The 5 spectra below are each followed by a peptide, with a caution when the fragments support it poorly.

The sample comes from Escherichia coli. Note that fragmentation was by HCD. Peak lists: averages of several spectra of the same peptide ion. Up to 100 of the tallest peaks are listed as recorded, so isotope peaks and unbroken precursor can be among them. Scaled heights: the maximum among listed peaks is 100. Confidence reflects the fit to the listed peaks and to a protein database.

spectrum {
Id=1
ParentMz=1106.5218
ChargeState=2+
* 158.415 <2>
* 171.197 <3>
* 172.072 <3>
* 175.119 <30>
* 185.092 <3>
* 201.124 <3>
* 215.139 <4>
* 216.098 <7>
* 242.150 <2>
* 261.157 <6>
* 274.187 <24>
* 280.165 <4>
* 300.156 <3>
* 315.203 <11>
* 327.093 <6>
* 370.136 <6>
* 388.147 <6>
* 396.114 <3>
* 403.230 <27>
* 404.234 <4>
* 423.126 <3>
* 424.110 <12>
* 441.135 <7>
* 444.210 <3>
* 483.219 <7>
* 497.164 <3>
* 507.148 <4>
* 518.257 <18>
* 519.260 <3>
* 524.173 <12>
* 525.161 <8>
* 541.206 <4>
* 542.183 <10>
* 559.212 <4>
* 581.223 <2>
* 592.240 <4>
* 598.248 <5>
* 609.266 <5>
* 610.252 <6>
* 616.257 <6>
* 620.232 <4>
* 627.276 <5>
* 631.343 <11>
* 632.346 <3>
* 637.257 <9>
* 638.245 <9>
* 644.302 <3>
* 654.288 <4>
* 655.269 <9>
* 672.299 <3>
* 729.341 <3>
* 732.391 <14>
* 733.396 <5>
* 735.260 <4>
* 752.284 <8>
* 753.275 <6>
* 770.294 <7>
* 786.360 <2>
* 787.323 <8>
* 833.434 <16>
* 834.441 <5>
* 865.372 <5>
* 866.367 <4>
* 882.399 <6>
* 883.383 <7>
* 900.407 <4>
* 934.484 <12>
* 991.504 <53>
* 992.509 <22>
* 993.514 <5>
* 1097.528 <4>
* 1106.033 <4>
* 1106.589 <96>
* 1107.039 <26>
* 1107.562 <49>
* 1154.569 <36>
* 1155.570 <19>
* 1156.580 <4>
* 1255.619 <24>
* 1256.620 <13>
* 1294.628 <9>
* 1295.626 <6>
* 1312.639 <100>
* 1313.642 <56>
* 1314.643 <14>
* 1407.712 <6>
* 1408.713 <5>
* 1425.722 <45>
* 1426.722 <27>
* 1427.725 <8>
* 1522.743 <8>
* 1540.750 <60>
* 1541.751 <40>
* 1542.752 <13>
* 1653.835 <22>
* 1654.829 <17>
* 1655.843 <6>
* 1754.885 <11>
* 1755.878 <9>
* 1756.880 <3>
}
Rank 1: GNN[Deamidated]GNTLDLGTYGTTTLDEVR
Certainty: probable, 85%
Competing matches: GN[Deamidated]NGNTLDLGTYGTTTLDEVR [outside chance, 10%]
The site of the modification is ambiguous.
Modifications: deamidation on N3; Residues the ladder does not order: G1-N2, N3-N5
Explained peaks for the leading candidate:
1312.639  y12
1540.750  y14
1313.642  y12 M+1
991.504  y9
1425.722  y13
1541.751  y14 M+1
1154.569  y10
175.119  y1
1426.722  y13 M+1
403.230  y3
1255.619  y11
274.187  y2
1653.835  y15
992.509  y9 M+1
1155.570  y10 M+1
518.257  y4
1654.829  y15 M+1
833.434  y7
1314.643  y12 M+2
732.391  y6
1256.620  y11 M+1
1542.752  y14 M+2
934.484  y8
1754.885  y16
631.343  y5
542.183  b6-NH3
1294.628  y12-H2O
655.269  b7-NH3
1755.878  y16 M+1
1427.725  y13 M+2
1522.743  y14-H2O
787.323  b8
770.294  b8-NH3
883.383  b9-NH3
216.098  internal NT
441.135  b5-NH3
388.147  internal N[Deamidated]GNT
1407.712  y13-H2O
1295.626  y12-H2O M+1
882.399  b9-H2O
327.093  b4-NH3
1655.843  y15 M+2
834.441  y7 M+1
1408.713  y13-H2O M+1
733.396  y6 M+1
993.514  y9 M+2
900.407  b9
654.288  b7-H2O
559.212  b6
1156.580  y10 M+2
215.139  internal TL
404.234  y3 M+1
541.206  b6-H2O
1756.880  y16 M+2
672.299  b7
172.072  b2
644.302  a7
444.210  internal NTLD
632.346  y5 M+1
519.260  y4 M+1

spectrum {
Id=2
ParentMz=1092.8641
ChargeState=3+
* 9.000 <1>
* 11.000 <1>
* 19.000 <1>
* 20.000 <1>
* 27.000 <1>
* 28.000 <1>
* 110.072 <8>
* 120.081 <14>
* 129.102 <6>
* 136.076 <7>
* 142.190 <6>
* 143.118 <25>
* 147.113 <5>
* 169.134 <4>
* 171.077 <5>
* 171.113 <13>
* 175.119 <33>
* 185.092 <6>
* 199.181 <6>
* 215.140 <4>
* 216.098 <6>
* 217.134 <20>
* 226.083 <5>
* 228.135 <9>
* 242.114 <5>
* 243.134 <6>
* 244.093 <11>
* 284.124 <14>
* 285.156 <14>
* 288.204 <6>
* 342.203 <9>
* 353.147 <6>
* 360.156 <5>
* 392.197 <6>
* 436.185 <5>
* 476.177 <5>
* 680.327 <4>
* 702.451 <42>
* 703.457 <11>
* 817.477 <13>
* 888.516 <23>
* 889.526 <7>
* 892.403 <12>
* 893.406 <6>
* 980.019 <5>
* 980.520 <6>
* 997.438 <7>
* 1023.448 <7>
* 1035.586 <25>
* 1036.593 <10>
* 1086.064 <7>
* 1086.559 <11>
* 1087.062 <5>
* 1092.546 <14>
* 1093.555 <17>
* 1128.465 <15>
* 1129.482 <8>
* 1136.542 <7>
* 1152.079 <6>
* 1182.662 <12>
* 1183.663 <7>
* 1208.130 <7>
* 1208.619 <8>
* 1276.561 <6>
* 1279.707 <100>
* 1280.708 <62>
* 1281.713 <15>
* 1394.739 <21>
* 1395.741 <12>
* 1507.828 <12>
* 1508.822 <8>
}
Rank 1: GINESDM[Oxidation]VLMPDASTAVIDPFFADSTLIIR with a sodium ion in place of a proton (+21.982 Da) (unlocalised)
Certainty: probable, 90%
Competing matches: GINESDMVLM[Oxidation]PDASTAVIDPFFADSTLIIR with a sodium ion in place of a proton (+21.982 Da); the site is not settled [outside chance, 10%]
The site of the modification is ambiguous.
From protein: Glutamine synthetase (glnA, P0A9C5); Residues: 60-89
Explained peaks for the leading candidate:
1279.707  y11
1280.708  y11 M+1
702.451  y6
175.119  y1
1035.586  y9
143.118  a2
888.516  y8
1394.739  y12
1281.713  y11 M+2
1128.465  b10
120.081  imm F
284.124  internal PDA
285.156  b3
171.113  b2
817.477  y7
1182.662  y10
1395.741  y12 M+1
1507.828  y13
703.457  y6 M+1
1036.593  y9 M+1
228.135  internal IN
1508.822  y13 M+1
1129.482  b10 M+1
889.526  y8 M+1
1183.663  y10 M+1
997.438  b9
1276.561  b12-CH4SO
392.197  internal PFF
288.204  y2
436.185  b4
360.156  internal DPF
215.140  internal TL

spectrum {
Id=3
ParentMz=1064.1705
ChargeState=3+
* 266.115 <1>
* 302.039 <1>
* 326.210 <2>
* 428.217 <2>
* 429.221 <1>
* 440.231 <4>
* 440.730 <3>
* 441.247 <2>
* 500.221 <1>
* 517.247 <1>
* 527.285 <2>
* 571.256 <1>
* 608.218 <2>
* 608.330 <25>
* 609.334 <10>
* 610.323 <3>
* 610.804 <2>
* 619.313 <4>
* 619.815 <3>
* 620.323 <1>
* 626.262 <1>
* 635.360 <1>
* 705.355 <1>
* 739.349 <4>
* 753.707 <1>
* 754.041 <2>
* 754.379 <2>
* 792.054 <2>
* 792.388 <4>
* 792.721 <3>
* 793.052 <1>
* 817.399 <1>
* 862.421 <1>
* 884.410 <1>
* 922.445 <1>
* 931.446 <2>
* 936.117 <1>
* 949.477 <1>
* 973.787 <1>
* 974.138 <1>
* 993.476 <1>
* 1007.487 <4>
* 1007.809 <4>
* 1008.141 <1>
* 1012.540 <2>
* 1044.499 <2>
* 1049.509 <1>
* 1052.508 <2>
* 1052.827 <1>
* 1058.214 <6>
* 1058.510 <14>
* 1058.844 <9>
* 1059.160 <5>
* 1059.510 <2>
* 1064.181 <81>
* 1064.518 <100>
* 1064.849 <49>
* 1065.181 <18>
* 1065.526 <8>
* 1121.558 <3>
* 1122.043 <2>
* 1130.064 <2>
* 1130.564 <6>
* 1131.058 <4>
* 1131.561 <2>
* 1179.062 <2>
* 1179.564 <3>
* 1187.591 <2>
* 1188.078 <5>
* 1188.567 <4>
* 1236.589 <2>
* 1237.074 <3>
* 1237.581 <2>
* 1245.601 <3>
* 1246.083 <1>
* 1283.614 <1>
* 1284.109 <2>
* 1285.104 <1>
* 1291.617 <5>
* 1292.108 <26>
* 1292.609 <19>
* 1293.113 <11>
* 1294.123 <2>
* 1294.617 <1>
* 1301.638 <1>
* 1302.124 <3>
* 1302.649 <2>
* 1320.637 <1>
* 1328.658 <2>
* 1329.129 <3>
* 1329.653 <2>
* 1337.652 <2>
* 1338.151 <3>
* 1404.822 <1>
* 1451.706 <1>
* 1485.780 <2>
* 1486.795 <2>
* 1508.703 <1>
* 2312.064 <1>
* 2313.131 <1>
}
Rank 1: GLTNMALDDSALQ[Deamidated]GFFGVDRSDRDPQHAR
Certainty: probable, 90%
Competing matches: none in contention
Modifications: deamidation on Q13; From protein: Outer membrane protein assembly factor BamD (bamD, P0AC02); Residues: 113-141; Residues the ladder does not order: G1-L2, N4-M5, S10-F16, V18-D19, R20-D22, R23-D24, P25-R29
Explained peaks:
1064.518  prec^3 M+1
1064.181  prec^3
1064.849  prec^3 M+2
1292.108  b24^2
608.330  y5
1292.609  b24^2 M+1
1065.181  prec^3 M+3
1058.510  prec-NH3^3
1293.113  b24^2 M+2
609.334  y5 M+1
1058.844  prec-NH3^3 M+1
1058.214  prec-H2O^3
1130.564  y20^2
1059.160  prec-NH3^3 M+2
1188.078  y21^2
1131.058  y20^2 M+1
440.231  y7^2
1007.809  y27^3 M+1
619.313  y10^2
1007.487  y27^3
1188.567  y21^2 M+1
1245.601  y22^2
1121.558  y20-H2O^2
440.730  y7^2 M+1
610.323  y10-H2O^2
1237.074  y22-NH3^2
1329.129  y24-NH3^2
1338.151  y24^2 M+1
619.815  y10^2 M+1
1179.564  y21-H2O^2 M+1
1302.124  y23^2
1059.510  prec-NH3^3 M+3
1236.589  y22-H2O^2
1328.658  y24-H2O^2
1179.062  y21-H2O^2
1284.109  b24-NH3^2 M+1
931.446  b9
1337.652  y24^2
1131.561  y20^2 M+2
1237.581  y22-NH3^2 M+1
610.804  y10-NH3^2
1122.043  y20-NH3^2
1008.141  y27^3 M+2
1246.083  y22^2 M+1
1508.703  y13
705.355  y6-H2O
620.323  y10^2 M+2
1283.614  b24-NH3^2
862.421  y7-NH3
500.221  b5-NH3
571.256  b6-NH3
1451.706  y12
2312.064  b22
973.787  y26^3
517.247  b5

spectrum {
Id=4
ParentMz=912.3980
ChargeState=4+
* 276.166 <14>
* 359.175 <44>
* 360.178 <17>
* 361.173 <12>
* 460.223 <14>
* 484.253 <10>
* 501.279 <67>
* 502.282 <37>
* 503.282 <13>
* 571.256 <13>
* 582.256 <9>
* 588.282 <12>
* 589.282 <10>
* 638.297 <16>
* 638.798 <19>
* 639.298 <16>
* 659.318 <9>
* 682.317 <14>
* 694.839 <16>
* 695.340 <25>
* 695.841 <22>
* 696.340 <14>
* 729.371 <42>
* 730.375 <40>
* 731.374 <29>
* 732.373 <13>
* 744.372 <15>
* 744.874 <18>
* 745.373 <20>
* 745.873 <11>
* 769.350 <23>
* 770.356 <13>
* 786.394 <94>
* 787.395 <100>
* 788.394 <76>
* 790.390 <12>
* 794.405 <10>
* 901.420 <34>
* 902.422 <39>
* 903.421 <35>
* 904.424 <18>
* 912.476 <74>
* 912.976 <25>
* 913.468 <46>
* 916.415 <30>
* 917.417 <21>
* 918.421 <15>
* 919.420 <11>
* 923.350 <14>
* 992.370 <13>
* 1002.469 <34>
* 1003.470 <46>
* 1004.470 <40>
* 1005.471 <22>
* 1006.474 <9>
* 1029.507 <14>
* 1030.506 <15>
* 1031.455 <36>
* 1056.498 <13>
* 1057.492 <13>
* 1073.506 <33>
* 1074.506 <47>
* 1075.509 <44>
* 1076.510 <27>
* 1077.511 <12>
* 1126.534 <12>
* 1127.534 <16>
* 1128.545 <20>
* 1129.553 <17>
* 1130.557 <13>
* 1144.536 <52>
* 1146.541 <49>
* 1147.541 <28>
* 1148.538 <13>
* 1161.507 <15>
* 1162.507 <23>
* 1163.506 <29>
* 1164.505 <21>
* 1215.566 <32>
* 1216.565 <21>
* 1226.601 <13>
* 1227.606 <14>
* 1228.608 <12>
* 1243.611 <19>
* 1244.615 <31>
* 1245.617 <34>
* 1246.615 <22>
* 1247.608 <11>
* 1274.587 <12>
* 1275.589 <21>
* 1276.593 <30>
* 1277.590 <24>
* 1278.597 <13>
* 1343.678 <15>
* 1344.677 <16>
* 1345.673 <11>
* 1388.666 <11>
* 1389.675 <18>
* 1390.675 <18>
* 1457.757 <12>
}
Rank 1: HDTSDYGFSYGAGLQFNPMEN[Deamidated]VALDFSYEQSR
Certainty: outside chance, 30%
Competing matches: HDTSDYGFSYGAGLQFN[Deamidated]PMENVALDFSYEQSR [outside chance, 30%]; something unlisted [uncertain, 40%]
The site of the modification is ambiguous.
Explained peaks for the leading candidate:
1144.536  y9
1031.455  y8
1215.566  y10
916.415  y7
769.350  y6
1216.565  y10 M+1
917.417  y7 M+1
1128.545  y9-H2O M+2
1129.553  y9-H2O M+3
1127.534  y9-H2O M+1
918.421  y7 M+2
682.317  y5
923.350  b8
992.370  b9-H2O
770.356  y6 M+1
1126.534  y9-H2O
919.420  y7 M+3

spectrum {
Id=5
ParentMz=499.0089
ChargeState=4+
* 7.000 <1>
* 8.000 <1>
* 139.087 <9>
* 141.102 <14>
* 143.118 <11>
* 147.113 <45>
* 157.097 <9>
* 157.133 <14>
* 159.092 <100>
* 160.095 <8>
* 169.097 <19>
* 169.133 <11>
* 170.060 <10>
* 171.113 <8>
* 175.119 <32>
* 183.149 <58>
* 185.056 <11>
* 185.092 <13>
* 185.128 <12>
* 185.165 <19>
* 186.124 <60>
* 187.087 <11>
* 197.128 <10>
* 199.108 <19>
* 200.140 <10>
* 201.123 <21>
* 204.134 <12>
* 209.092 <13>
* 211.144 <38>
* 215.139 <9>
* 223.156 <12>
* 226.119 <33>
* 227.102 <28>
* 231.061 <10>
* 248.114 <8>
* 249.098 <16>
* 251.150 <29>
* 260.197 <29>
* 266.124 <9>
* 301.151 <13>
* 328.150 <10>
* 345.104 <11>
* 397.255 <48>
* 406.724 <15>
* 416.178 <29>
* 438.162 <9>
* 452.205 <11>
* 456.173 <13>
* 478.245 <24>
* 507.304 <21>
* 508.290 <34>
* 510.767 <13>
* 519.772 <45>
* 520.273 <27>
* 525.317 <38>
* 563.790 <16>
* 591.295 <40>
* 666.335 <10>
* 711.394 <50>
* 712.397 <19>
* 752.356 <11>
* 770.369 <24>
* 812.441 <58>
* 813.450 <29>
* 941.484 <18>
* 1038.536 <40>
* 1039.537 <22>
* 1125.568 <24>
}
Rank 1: GKN[Deamidated]DNKPLSPETWQHLK
Certainty: probable, 90%
Competing matches: GKNDN[Deamidated]KPLSPETWQHLK [outside chance, 10%]
The site of the modification is ambiguous.
Modifications: deamidation on N3; From protein: Phosphoenolpyruvate carboxykinase (ATP) (pckA, P22259); Residues: 90-106; Residues the ladder does not order: G1-K2, N5-L8
Explained peaks for the leading candidate:
159.092  imm W
186.124  b2
183.149  internal PL-CO
812.441  y6
711.394  y5
397.255  y3
147.113  y1
519.772  y8^2
591.295  b11^2
1038.536  y8
211.144  internal PL
525.317  y4
508.290  y4-NH3
813.450  y6 M+1
251.150  internal HL
260.197  y2
416.178  b4
227.102  internal PE
520.273  y8^2 M+1
1125.568  y9
478.245  b9^2
1039.537  y8 M+1
507.304  y4-H2O
201.123  internal LS
712.397  y5 M+1
169.097  b2-NH3
199.108  internal PE-CO
941.484  y7
406.724  y6^2
185.092  internal SP
510.767  y8-H2O^2
301.151  b3
209.092  internal PE-H2O
223.156  internal HL-CO
345.104  internal N[Deamidated]DN
452.205  internal WQH
328.150  internal PET
231.061  internal N[Deamidated]D
157.097  internal SP-CO
266.124  internal QH
160.095  imm W M+1